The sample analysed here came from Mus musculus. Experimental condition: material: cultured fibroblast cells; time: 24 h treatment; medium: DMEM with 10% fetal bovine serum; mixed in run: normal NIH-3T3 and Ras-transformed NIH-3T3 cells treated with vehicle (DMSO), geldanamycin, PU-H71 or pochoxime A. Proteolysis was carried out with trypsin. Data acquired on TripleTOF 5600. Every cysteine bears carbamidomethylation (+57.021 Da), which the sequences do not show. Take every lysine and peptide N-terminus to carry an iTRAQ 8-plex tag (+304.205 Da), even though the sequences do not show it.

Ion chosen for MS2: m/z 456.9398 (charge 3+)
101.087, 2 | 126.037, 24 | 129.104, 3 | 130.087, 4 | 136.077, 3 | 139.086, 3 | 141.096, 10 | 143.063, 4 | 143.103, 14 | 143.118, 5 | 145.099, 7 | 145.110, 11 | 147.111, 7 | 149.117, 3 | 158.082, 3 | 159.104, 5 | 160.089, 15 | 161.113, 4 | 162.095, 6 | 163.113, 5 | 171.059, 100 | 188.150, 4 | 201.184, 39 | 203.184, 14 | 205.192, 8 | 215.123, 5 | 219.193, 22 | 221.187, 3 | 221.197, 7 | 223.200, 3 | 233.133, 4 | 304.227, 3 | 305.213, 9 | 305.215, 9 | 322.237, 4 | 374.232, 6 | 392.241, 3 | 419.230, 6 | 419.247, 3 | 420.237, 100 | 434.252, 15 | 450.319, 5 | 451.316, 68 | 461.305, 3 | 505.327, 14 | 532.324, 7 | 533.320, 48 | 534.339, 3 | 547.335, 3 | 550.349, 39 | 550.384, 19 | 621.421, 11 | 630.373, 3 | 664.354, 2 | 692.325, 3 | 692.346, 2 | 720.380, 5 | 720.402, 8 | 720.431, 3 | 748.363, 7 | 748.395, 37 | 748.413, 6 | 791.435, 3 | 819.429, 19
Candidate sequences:
- DGRDGIK 85%
Mods: only the fixed ones | Theoretical neutral mass: 1367.7982 Da | Precursor error: -0.5 ppm | Matched intensity: 28% | Cleavages seen: 3 of 6 | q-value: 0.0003 | Protein match: Pulmonary surfactant-associated protein A (Sftpa1, P35242) | Species: Mus musculus | Precursor neutral mass: 1367.798 Da
Peaks accounted for: 420.237 b1; 451.316 y1; 748.395 b4; 621.421 y3; 305.213 tag ion; 392.241 a1